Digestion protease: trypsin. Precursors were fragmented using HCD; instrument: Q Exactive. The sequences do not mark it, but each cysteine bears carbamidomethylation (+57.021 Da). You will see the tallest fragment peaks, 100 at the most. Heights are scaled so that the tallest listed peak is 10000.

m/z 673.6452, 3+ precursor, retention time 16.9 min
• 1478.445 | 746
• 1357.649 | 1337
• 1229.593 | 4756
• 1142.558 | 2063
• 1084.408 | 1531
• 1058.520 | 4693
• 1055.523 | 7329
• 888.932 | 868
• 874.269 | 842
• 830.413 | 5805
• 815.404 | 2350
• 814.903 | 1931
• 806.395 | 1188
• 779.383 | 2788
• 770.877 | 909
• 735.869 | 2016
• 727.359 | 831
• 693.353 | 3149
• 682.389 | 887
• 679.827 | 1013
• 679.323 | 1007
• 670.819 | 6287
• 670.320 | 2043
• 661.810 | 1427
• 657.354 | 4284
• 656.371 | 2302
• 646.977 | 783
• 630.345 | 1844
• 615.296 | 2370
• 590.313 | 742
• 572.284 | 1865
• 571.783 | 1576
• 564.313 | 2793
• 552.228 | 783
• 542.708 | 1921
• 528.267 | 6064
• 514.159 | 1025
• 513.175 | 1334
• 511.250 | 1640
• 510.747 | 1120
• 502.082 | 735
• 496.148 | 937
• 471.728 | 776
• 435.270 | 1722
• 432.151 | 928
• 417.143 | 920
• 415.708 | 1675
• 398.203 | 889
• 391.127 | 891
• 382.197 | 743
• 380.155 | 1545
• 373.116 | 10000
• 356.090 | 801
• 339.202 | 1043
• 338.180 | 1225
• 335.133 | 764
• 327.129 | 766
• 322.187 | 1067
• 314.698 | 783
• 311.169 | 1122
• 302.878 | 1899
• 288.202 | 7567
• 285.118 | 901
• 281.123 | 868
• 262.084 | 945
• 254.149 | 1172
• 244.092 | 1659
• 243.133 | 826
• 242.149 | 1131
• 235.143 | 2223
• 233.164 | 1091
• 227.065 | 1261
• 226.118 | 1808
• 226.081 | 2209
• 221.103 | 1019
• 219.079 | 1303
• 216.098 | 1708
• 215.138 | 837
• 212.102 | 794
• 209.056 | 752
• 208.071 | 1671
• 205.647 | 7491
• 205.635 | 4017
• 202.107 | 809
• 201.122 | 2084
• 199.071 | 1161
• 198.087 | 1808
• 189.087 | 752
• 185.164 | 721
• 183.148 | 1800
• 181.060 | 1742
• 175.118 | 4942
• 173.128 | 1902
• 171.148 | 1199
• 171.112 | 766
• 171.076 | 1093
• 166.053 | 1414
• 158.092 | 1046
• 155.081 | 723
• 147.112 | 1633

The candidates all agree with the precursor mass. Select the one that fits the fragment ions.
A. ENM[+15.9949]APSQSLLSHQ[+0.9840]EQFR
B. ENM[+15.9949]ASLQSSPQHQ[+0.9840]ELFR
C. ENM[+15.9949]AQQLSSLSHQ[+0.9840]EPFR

(B)
Matched b and y ions: 6 for A, 20 for B and 6 for C.

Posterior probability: 99%
Peak labels: 158.092: y1-NH3, 173.128: internal SL-CO, 175.118: y1, 201.122: internal SL, 215.138: internal EL-CO, 216.098: a2, 219.079: internal M[+15.9949]A, 226.081: b2-H2O, 226.118: internal PQ, 227.065: b2-NH3, 242.149: internal LQ, 243.133: internal EL, 244.092: b2, 262.084: internal NM[+15.9949], 322.187: y2, 327.129: b3-CH4SO, 338.180: y5-H2O^2, 373.116: b3-H2O, 391.127: b3, 415.708: y6^2, 435.270: y3, 528.267: y8^2, 564.313: y4, 571.783: y9^2, 572.284: y9^2 13C, 615.296: y10^2, 670.320: y11-H2O^2, 670.819: y11-NH3^2, 679.323: y11^2, 679.827: y11^2 13C, 693.353: y5, 727.359: y12-NH3^2, 735.869: y12^2, 770.877: y13-NH3^2, 779.383: y13^2, 806.395: y14-NH3^2, 814.903: y14^2, 815.404: y14^2 13C, 830.413: y6, 1055.523: y8, 1142.558: y9, 1229.593: y10, 1357.649: y11